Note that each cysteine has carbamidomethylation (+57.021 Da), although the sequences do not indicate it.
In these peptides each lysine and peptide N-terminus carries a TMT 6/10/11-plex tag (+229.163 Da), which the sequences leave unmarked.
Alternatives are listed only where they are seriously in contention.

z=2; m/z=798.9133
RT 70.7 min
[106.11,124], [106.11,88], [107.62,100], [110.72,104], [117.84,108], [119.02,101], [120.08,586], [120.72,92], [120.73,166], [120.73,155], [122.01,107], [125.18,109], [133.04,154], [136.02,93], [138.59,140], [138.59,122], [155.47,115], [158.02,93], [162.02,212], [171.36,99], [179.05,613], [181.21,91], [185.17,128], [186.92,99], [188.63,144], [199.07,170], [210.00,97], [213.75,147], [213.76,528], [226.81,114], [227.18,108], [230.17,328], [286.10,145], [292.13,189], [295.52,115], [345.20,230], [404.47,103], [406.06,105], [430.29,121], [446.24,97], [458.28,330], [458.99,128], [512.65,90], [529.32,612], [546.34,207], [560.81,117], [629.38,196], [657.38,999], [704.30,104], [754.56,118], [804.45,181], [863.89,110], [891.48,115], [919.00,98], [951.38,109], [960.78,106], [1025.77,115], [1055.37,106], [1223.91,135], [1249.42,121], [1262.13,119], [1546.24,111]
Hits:
#1 DLAQFSESVVIC: firm
Error: +3.3 ppm
Share of listed intensity explained: 43%
From protein: Proliferating cell nuclear antigen (PCNA, P17917)
Taxon: Drosophila melanogaster
Neutral mass: 1595.812 Da
Residues the ladder does not order: E7-V10
Annotated peaks: 120.08 F immonium | 133.04 C(cam) immonium | 179.05 y1 | 230.17 whole tag | 292.13 y2 | 345.20 b1 | 430.29 a2 | 458.28 b2 | 529.32 b3 | 629.38 a4 | 657.38 b4 | 804.45 b5 | 891.48 b6

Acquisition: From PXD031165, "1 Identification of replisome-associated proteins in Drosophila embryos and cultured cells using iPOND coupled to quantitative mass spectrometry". Sample from Drosophila melanogaster. iPOND (isolation of proteins on nascent DNA) coupled to TMT quantitative proteomics was used to identify replication fork-associated proteins in post-MZT Drosophila embryos and cultured S2 cells. EdU pulse-labelled samples were compared with thymidine chase controls across biological replicates multiplexed in one TMT experiment per system. Sample conditions: material: whole embryos; time: 3-5 h after egg laying (post-MZT); extract: iPOND streptavidin pull-down of EdU-labelled nascent chromatin; multiplexed conditions: EdU pulse and thymidine chase replicates. For digestion, trypsin was used. The technique used to fragment the peptides was HCD.